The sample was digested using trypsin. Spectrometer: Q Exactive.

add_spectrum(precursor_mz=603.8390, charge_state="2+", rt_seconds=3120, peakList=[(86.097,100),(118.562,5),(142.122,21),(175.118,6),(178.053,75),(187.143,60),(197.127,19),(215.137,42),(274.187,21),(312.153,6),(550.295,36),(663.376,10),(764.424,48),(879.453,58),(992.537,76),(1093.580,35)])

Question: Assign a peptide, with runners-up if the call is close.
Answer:
- ITLDTIFEVR (almost certain, 99%)

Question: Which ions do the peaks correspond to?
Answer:
y1	175.118
y2	274.187
y4	550.295
y5	663.376
y6	764.424
y7	879.453
y8	992.537
y9	1093.580
b2	215.137
b2-H2O	197.127
a2	187.143
Imm-L/I	86.097

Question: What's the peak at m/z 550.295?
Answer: The annotation at m/z 550.295 is y4, which stands for the last 4 residues (FEVR), charge 1+.

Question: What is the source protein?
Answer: Phosphatase (RAM_47580, A0A9R0UFK4), residues 228 to 237.

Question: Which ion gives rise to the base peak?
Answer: The ion Imm-L/I accounts for m/z 86.097: the immonium ion of leucine or isoleucine.